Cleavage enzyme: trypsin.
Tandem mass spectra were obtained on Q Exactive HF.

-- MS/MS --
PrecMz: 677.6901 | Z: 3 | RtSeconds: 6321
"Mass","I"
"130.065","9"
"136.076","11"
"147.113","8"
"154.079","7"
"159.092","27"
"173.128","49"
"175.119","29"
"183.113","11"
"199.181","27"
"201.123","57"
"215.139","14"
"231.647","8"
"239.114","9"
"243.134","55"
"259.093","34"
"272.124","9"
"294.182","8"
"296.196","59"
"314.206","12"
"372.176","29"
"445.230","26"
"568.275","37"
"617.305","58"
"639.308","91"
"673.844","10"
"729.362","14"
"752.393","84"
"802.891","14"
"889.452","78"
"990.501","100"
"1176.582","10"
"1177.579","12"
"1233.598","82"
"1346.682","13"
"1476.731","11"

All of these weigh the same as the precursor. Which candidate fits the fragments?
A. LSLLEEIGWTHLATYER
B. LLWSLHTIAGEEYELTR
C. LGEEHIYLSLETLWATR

It's A: LSLLEEIGWTHLATYER. The matched b and y ions number 15 for A, 1 for B and 1 for C.

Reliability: confident
Ion assignments: 175.119 -> y1; 568.275 -> y4; 639.308 -> y5; 752.393 -> y6; 889.452 -> y7; 445.230 -> y7(2+); 990.501 -> y8; 1176.582 -> y9; 1233.598 -> y10; 617.305 -> y10(2+); 1346.682 -> y11; 673.844 -> y11(2+); 802.891 -> y13(2+); 201.123 -> b2; 314.206 -> b3; 729.362 -> y12-H2O(2+); 183.113 -> b2-H2O; 296.196 -> b3-H2O; 173.128 -> a2; 215.139 -> int(LE-CO); 239.114 -> int(TH); 243.134 -> int(LE); 259.093 -> int(EE); 372.176 -> int(LEE); 136.076 -> Y immonium; 159.092 -> W immonium; 1177.579 -> y9 iso1